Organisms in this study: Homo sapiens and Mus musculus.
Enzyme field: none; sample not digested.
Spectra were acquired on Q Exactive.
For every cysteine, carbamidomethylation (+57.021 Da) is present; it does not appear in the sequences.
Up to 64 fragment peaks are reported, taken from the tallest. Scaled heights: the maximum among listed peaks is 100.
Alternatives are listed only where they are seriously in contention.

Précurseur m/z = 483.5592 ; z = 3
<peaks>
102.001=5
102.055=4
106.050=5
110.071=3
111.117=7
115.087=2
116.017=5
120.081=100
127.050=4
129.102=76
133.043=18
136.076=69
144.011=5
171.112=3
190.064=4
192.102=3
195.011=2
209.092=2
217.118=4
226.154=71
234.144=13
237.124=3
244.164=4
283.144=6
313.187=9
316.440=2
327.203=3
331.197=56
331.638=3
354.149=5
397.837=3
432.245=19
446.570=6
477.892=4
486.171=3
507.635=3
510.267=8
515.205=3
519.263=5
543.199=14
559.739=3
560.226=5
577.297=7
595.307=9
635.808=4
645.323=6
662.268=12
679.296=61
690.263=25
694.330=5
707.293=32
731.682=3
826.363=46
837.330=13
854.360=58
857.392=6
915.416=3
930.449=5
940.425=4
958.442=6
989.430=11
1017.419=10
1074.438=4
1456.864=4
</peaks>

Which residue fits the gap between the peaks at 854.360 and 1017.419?
The residue mass of tyrosine (Y) is 163.063, which matches the gap of 163.059.

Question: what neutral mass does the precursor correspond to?
1447.656 Da; that is (m/z − 1.00728) times 3.

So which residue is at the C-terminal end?
Serine (S)

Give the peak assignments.
102.06 is imm(E); 106.05 is y(1); 120.08 is imm(F); 133.04 is a(1); 136.08 is imm(Y); 190.06 is a(2); 217.12 is y(2)-17; 226.15 is int. PK; 234.14 is y(2); 313.19 is y(3)-18; 327.20 is int. TPK; 331.20 is y(3); 354.15 is b(6)^2; 432.25 is y(4); 486.17 is b(4)-17; 543.20 is b(5)-17; 559.74 is b(9)^2; 560.23 is b(5); 577.30 is y(5)-18; 595.31 is y(5); 635.81 is y(11)-18^2; 679.30 is a(6); 690.26 is b(6)-17; 707.29 is b(6); 826.36 is a(7); 837.33 is b(7)-17; 854.36 is b(7); 989.43 is a(8); 1017.42 is b(8)

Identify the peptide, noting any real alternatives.
  CGERGFFYTPKS: 99%